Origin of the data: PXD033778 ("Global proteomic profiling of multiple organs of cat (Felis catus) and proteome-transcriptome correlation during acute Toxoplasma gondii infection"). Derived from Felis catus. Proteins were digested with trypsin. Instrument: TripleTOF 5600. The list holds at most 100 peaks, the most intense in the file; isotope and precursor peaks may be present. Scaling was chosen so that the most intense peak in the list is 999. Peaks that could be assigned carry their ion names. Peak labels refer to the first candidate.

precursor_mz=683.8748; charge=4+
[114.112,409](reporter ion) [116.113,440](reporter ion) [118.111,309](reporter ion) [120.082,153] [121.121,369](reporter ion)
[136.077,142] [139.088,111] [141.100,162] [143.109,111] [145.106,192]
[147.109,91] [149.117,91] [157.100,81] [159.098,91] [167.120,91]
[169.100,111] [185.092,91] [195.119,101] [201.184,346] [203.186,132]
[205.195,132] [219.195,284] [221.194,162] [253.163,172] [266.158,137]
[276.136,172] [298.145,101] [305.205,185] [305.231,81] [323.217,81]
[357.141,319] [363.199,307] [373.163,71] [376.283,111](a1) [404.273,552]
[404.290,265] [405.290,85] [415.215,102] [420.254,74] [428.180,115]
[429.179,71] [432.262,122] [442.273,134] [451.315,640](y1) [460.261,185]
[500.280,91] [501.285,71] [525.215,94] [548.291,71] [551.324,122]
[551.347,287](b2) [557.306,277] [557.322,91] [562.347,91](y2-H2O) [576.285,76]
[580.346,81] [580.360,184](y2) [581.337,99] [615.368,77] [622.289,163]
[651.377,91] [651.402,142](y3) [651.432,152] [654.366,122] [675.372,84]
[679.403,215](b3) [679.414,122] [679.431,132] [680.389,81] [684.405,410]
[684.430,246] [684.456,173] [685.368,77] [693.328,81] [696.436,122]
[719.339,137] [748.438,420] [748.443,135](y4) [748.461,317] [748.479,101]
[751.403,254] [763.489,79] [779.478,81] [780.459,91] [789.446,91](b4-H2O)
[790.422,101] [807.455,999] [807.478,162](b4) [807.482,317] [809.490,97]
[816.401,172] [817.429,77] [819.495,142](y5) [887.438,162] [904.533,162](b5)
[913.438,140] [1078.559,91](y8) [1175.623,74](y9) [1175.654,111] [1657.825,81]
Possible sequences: {"(itraq8)-VFQQPPPPPPPAPSGDAPAEK(itraq8)": "99%"}
Mods: an iTRAQ 8-plex tag on the N-terminus and an iTRAQ 8-plex tag on K21
Precursor mass error: -3.4 ppm
Intensity explained: 24%
Cleavages seen: 11 of 20
From protein: PDZ domain-containing protein (PPP1R9B, A0ABI7YZX7)
Position in protein: 252-272
Precursor neutral mass: 2731.470 Da
Residues the ladder does not order: V1-F2, P6-A12, S14-D16